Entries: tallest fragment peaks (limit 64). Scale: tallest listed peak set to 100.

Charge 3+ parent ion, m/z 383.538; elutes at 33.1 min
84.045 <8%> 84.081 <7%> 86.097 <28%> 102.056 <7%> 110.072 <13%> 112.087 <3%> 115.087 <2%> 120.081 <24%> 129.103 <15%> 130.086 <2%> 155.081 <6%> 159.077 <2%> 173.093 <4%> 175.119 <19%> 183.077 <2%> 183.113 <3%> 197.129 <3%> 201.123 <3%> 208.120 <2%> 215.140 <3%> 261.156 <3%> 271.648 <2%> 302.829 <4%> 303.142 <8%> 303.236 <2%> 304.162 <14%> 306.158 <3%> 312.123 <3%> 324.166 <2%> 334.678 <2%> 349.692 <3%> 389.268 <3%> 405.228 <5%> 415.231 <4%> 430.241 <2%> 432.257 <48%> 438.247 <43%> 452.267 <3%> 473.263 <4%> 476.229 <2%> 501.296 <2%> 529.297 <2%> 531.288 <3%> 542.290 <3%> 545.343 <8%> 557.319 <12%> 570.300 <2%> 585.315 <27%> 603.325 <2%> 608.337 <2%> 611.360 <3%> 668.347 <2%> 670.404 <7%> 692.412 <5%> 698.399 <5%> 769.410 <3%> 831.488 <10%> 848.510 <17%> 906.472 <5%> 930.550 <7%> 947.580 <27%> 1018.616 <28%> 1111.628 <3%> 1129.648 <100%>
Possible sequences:
- EIHNIHVMR - 99%
PTMs: none
Chemical formula: C49H81N17O13S
Calculated mass: 1147.5920 Da
Matched intensity: 20%
Backbone bonds with an ion: 6 of 8
Order not shown by the fragments: E1-I2, N4-I5
Ions assigned: 175.119 y1 | 306.158 y2 | 405.228 y3 | 542.290 y4 | 271.648 y4++ | 769.410 y6 | 906.472 y7 | 302.829 y7+++ | 304.162 b5++ | 476.229 b4-H2O | 102.056 a1 | 215.140 a2 | 84.045 immonium E-H2O | 86.097 immonium L/I | 110.072 immonium H | 112.087 immonium R-NH3
Likely co-fragmented peptide: EAVRFIKER (3+), giving 432.257 y3 | 545.343 y4 | 603.325 b5 | 692.412 y5 | 848.510 y6 | 947.580 y7 | 1018.616 y8

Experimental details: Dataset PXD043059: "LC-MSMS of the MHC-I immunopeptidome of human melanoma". The sample derives from Homo sapiens. Conditions of this sample: extract: MHC class I immunoprecipitated peptides. Protease treatment was omitted before the peptides were measured. For these measurements the instrument was orbitrap.